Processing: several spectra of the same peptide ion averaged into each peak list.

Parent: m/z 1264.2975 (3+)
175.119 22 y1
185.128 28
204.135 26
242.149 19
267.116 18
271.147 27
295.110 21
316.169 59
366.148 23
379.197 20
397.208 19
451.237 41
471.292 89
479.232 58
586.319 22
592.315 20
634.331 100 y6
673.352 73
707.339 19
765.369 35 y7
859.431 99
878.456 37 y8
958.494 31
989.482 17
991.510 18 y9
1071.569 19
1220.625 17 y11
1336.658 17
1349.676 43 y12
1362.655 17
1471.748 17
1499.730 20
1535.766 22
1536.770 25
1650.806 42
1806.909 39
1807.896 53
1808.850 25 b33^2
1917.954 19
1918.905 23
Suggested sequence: FNNITVMTNSLHIVNALSELDN[+0.9840]EQTILMPGGTFR - doubtful or FN[+0.9840]NITVMTNSLHIVNALSELDNEQTILMPGGTFR - doubtful or FNNITVMTNSLHIVN[+0.9840]ALSELDNEQTILMPGGTFR - doubtful or FNNITVMTN[+0.9840]SLHIVNALSELDNEQTILMPGGTFR - doubtful
The peaks do not settle the modification site.

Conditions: Species sampled: Escherichia coli. Fragmented by HCD.